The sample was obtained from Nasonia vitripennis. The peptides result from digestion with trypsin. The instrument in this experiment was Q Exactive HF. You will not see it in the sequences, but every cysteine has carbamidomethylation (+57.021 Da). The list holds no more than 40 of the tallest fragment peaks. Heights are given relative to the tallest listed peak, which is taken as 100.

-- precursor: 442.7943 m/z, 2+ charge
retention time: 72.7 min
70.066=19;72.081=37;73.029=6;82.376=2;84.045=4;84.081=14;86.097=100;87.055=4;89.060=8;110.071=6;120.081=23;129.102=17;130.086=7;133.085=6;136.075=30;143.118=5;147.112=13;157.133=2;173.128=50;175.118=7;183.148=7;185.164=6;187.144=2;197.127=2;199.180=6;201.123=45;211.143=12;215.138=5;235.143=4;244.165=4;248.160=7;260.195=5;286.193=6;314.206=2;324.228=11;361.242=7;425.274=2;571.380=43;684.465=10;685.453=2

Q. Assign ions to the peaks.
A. y1 = 147.112, y2 = 248.160, y3 = 361.242, y5 = 571.380, y5^2 = 286.193, y6 = 684.465, b2 = 201.123, b3 = 314.206, y1-H2O = 129.102, y1-NH3 = 130.086, a2 = 173.128, int(IP-CO) = 183.148, int(LT-CO) = 187.144, int(LT-H2O) = 197.127, int(IP) = 211.143, int(LT) = 215.138, int(LIP) = 324.228, int(PLLT) = 425.274, immonium P = 70.066, immonium K-NH3 = 84.081, immonium L/I = 86.097

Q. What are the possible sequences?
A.
- SLIPLLTK 85%
- TVIPTLLK 15%
The evidence is split between these peptides.

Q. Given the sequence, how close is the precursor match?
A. Using the theoretical m/z of 442.7944, one obtains an error of -0.2 ppm.

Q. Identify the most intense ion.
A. Identity of m/z 86.097: immonium L/I - the immonium ion of leucine or isoleucine.

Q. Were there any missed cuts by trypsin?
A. Missed cleavages: none.

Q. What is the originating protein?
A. N-sulfoglucosamine sulfohydrolase (100119668, A0A7M7GF08), residues 348 to 355.